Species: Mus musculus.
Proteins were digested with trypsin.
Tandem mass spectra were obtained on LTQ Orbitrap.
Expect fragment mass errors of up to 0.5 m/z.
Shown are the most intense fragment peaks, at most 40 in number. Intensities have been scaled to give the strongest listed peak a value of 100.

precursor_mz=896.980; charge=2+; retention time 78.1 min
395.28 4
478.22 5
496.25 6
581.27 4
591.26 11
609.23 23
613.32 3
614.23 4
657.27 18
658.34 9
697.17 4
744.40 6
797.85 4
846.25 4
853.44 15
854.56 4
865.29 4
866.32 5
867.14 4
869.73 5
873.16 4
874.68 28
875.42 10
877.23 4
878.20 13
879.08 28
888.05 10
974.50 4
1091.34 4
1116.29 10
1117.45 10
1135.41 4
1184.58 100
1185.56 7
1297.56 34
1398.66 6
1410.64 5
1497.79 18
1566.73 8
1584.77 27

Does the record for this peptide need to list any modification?
Yes. To be listed: a heavy SILAC label on R16.

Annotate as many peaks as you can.
- 395.28: y3 +ITR(+6)
- 744.40: y6 +FSD
- 974.50: y8 +TE
- 1184.58: y10 +PI
- 1297.56: y11 +L
- 1410.64: y12 +I
- 1497.79: y13 +S
- 1584.77: y14 +S
- 496.25: b5
- 609.23: b6 +L
- 1398.66: b13
- 1566.73: y14-H2O
- 478.22: b5-H2O
- 591.26: b6-H2O
- 581.27: a6
- 888.05: precursor-H2O(2+)
- 1185.56: y10 iso1

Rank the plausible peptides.
HASSILPITEFSDITR(+6)
Match probability: 0.99
Competing matches: none